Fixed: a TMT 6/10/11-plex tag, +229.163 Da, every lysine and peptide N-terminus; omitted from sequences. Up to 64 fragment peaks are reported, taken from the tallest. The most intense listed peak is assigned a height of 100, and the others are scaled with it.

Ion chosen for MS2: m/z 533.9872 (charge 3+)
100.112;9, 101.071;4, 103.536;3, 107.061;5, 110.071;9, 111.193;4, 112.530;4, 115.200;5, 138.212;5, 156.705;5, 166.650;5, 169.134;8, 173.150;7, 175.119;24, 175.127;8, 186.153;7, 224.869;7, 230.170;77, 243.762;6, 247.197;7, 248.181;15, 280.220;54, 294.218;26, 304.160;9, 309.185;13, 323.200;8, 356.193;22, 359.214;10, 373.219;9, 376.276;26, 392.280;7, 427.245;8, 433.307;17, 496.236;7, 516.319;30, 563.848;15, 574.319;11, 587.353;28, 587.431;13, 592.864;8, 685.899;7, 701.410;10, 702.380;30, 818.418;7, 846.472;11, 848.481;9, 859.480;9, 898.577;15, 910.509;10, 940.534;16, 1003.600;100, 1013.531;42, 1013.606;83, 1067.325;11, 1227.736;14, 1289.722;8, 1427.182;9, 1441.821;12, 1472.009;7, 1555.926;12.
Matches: {"KPVDDITPTR": "99%"}
PTMs: only the fixed ones
Formula: C65[13C]8H124N16[15N]2O21
Calculated monoisotopic mass: 1598.9398 Da
Share of listed intensity explained: 42%
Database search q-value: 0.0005
Observed mass: 1598.940 Da
Order not fixed by the main ion series: P2-V3, P8-T9
Labelled peaks:
175.119: y1+
230.170: intact tag
294.218: b1++
356.193: y3-NH3+
373.219: y3+
392.280: b3++
563.848: b6++
587.353: y5+
587.431: b1+
702.380: y6+
898.577: b4+
1013.531: y9+
1013.606: b5+
1227.736: b7+

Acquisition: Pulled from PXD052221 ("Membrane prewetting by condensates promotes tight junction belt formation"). The specimen is from Canis lupus familiaris. Proteolysis: trypsin. Instrument = Orbitrap Fusion Lumos.